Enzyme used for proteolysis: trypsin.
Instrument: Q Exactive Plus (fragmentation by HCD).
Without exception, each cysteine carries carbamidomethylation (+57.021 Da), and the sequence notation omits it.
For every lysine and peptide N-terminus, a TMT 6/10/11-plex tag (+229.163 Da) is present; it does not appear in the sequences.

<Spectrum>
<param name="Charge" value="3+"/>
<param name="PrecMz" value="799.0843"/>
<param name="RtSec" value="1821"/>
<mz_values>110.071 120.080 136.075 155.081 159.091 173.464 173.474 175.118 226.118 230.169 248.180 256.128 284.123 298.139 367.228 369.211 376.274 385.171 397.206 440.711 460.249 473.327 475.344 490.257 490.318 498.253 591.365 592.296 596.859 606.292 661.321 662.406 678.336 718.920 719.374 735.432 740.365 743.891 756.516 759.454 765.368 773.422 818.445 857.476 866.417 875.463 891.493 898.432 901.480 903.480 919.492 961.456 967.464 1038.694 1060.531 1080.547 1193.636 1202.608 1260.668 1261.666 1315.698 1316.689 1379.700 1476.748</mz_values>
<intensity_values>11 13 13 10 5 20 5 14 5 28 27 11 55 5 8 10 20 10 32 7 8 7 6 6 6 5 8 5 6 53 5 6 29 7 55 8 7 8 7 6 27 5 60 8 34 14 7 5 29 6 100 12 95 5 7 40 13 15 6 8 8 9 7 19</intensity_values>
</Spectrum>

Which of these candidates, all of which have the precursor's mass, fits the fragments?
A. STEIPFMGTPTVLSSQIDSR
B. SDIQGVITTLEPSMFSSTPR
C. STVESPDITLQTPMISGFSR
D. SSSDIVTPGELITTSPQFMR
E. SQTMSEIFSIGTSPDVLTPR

D; SSSDIVTPGELITTSPQFMR. Ion matches (b and y): 2 for A, 2 for B, 3 for C, 15 for D and 1 for E.

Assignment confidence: 99%
What each peak is:
mz,ion
120.080,imm. F
155.081,internal PG
175.118,y1
226.118,internal PQ
230.169,whole tag
256.128,internal TPG
284.123,internal PGE
385.171,internal TPGE
397.206,internal PGEL
606.292,b4
678.336,y5
719.374,b5
765.368,y6
818.445,b6
866.417,y7
891.493,a7
901.480,b7-H2O
919.492,b7
967.464,y8
1080.547,y9
1193.636,y10
1202.608,b10
1315.698,b11
1379.700,y12
1476.748,y13